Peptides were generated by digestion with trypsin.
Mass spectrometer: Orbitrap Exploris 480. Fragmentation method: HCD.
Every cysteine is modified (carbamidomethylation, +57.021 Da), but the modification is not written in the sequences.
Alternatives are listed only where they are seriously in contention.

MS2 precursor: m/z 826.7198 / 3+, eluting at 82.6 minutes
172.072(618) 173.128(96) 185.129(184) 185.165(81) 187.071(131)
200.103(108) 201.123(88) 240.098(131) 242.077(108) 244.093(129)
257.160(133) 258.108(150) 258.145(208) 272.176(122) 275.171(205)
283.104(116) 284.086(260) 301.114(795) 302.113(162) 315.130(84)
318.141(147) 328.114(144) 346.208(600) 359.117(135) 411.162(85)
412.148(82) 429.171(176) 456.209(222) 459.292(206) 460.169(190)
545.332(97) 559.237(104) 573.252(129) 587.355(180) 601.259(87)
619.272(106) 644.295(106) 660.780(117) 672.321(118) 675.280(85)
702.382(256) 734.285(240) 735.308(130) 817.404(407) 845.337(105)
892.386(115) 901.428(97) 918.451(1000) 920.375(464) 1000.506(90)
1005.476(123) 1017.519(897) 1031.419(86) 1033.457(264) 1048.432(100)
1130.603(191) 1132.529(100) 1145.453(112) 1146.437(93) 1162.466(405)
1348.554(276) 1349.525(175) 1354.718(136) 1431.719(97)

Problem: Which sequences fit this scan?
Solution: NGEQPDDKYDWIVTDDQIAQK
Chance of being right: 0.99
Runners-up: none close

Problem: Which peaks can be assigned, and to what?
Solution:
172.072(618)[b2] 173.128(96)[internal VT-28] 185.129(184)[internal IA] 185.165(81)[?] 187.071(131)[internal GE]
200.103(108)[internal AQ] 201.123(88)[internal VT] 240.098(131)[internal EQ-18] 242.077(108)[?] 244.093(129)[internal DQ]
257.160(133)[y2-18] 258.108(150)[internal EQ] 258.145(208)[y2-17] 272.176(122)[?] 275.171(205)[y2]
283.104(116)[b3-18] 284.086(260)[b3-17] 301.114(795)[b3] 302.113(162)[internal DW] 315.130(84)[internal GEQ]
318.141(147)[?] 328.114(144)[internal PDD] 346.208(600)[y3] 359.117(135)[internal DDQ] 411.162(85)[b4-18]
412.148(82)[b4-17] 429.171(176)[b4] 456.209(222)[internal PDDK] 459.292(206)[y4] 460.169(190)[internal TDDQ]
545.332(97)[?] 559.237(104)[?] 573.252(129)[?] 587.355(180)[y5] 601.259(87)[?]
619.272(106)[internal PDDKY] 644.295(106)[?] 660.780(117)[?] 672.321(118)[?] 675.280(85)[?]
702.382(256)[y6] 734.285(240)[?] 735.308(130)[?] 817.404(407)[y7] 845.337(105)[?]
892.386(115)[?] 901.428(97)[y8-17] 918.451(1000)[y8] 920.375(464)[?] 1000.506(90)[?]
1005.476(123)[?] 1017.519(897)[y9] 1031.419(86)[?] 1033.457(264)[?] 1048.432(100)[?]
1130.603(191)[y10] 1132.529(100)[?] 1145.453(112)[?] 1146.437(93)[?] 1162.466(405)[b10]
1348.554(276)[b11] 1349.525(175)[?] 1354.718(136)[?] 1431.719(97)[y12]

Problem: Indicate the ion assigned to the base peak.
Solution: mz=918.451; ion=y8; description=the last 8 residues (TDDQIAQK), charge 1+

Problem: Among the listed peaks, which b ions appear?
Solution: b2, b3, b4, b10 and b11.